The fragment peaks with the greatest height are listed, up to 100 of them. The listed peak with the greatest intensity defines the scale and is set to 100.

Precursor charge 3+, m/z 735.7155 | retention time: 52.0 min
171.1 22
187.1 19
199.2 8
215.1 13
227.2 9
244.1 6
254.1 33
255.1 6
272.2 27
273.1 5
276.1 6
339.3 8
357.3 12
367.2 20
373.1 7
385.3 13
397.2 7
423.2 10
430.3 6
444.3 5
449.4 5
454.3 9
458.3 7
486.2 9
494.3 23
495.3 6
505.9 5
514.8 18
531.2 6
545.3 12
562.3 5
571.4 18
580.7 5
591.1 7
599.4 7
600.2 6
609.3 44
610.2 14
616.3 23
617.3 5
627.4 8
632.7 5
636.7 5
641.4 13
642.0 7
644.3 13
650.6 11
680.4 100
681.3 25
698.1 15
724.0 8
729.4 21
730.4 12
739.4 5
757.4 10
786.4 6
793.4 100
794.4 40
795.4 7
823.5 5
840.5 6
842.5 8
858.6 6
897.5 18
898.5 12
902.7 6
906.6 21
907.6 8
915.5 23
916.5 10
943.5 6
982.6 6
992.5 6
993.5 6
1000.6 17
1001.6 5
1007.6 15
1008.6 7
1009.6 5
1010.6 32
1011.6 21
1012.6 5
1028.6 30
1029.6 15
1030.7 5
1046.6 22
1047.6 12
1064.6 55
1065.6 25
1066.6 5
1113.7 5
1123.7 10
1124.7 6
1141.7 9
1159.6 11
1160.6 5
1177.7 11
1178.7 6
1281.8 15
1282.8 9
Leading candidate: VATISANEELIGTLIADAM[Oxidation]EK - confident
Formula: C94H161N23O35S; Monoisotopic mass: 2204.1246 Da; Intensity explained: 69%; Bonds covered: 15 of 20; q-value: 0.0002; Order taken from the database: V1-A2, S5-E8, E20-K21
Annotation:
276.1  y2
423.2  y3
494.3  y4
609.3  y5
680.4  y6
793.4  y7
397.2  y7++
906.6  y8
1007.6  y9
1064.6  y10
1177.7  y11
171.1  b2
272.2  b3
385.3  b4
786.4  b8
915.5  b9
1028.6  b10
514.8  b10++
1141.7  b11
571.4  b11++
650.6  b13++
1046.6  y10-H2O
1159.6  y11-H2O
254.1  b3-H2O
367.2  b4-H2O
454.3  b5-H2O
897.5  b9-H2O
1010.6  b10-H2O
505.9  b10-H2O++
1123.7  b11-H2O
562.3  b11-H2O++
641.4  b13-H2O++
698.1  b14-H2O++
357.3  a4
444.3  a5
495.3  y4 iso1
610.2  y5 iso1
681.3  y6 iso1
794.4  y7 iso1
907.6  y8 iso1
916.5  b9 iso1
1008.6  y9 iso1
1011.6  b10-H2O iso1
1029.6  b10 iso1
1047.6  y10-H2O iso1
1065.6  y10 iso1
1178.7  y11 iso1

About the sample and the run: Sample conditions: organism: Ruminiclostridium cellulolyticum + Desulfovibrio vulgaris + Methanospirillum hungatei + Methanosaeta concilii; strain: H10 + Hildenborough + JF-1 + GP6; material: cells (quad-culture cell pellet); medium: modified VM medium with 10 g/L cellulose. Proteolysis was carried out with trypsin. Instrument: LTQ Orbitrap Elite; fragmentation: HCD. MS2 resolution: low (0.5 m/z tolerance).